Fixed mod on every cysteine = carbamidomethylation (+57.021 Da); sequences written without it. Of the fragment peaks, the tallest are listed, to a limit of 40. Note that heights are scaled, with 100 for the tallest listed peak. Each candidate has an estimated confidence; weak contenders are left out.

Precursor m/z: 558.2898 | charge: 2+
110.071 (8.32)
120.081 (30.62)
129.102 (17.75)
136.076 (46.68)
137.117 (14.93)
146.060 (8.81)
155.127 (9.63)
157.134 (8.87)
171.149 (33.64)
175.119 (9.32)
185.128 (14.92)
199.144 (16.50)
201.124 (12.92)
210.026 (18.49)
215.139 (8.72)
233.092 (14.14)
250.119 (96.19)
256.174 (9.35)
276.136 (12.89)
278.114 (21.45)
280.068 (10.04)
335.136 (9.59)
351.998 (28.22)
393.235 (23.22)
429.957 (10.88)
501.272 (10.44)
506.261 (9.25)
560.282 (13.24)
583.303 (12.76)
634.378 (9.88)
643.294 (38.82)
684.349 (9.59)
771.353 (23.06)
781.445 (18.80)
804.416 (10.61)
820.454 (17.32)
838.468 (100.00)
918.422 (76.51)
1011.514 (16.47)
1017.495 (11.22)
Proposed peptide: NYGFQIHTK(+8.01)
Probability correct: 99%
Molecular formula: C45[13C]6H74N12[15N]2O14
Calculated monoisotopic mass: 1114.5651 Da
Matched intensity: 50%
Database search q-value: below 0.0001
Annotation:
- H immonium, 110.071
- F immonium, 120.081
- Y immonium, 136.076
- y1-H2O, 137.117
- y1, 155.127
- a2, 250.119
- y2, 256.174
- internal FQ, 276.136
- b2, 278.114
- b3, 335.136
- y3, 393.235
- y8++, 501.272
- y5, 634.378
- y6, 781.445
- y7-H2O, 820.454
- y7, 838.468

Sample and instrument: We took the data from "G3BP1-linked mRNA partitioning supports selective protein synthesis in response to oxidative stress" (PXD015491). Material from Homo sapiens was analysed. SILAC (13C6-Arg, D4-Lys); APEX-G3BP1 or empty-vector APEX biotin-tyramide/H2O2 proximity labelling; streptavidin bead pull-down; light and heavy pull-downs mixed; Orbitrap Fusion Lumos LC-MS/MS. Sample conditions: strain: PC-3; material: cells; extract: streptavidin pull-down of APEX-biotinylated proteins; silac mix: light empty-vector APEX control and heavy APEX-G3BP1. The protease here was trypsin. The fragmentation method was HCD, and the measurements were made on Orbitrap Fusion Lumos.